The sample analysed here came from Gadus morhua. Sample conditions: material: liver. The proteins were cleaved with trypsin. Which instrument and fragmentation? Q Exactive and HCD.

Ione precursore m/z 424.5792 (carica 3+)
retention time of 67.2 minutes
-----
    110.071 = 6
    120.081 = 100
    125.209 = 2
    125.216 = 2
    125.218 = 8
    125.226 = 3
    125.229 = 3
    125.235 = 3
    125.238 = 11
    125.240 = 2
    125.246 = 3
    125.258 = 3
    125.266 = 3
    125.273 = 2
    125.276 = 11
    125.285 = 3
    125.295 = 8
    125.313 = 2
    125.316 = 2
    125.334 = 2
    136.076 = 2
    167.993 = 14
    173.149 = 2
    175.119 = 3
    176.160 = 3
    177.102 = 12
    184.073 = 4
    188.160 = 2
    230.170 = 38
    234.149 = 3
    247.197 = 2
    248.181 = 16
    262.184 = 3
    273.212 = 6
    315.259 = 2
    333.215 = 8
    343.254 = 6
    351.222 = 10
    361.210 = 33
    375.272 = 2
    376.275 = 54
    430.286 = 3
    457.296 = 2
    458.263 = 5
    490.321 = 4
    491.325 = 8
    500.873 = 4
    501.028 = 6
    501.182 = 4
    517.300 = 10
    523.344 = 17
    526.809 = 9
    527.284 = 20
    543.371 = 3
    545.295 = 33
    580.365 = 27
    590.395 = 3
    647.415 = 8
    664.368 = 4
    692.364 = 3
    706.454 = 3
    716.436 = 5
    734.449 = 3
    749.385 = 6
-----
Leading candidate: [+229.1629]-MPSFGFK[+229.1629] (confidence 99%)
PTMs: a TMT 6/10/11-plex tag on the N-terminus and a TMT 6/10/11-plex tag on K7 | Molecular formula: C55[13C]8H96N10[15N]2O13S | Error: +0.6 ppm | Share of listed intensity explained: 60% | Bonds covered: 6 of 6 | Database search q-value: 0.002 | Source protein: AHNAK nucleoprotein (A0A8C5BC92) | Measured neutral mass: 1270.716 Da | Residues the ladder does not order: none
Matched peaks: F immonium = 120.081, intact tag = 230.170, a1 = 333.215, b1 = 361.210, y1 = 376.275, b2 = 458.263, a3 = 517.300, y2 = 523.344, b3-H2O = 527.284, b3 = 545.295, y3 = 580.365, a4 = 664.368, b4 = 692.364, b5 = 749.385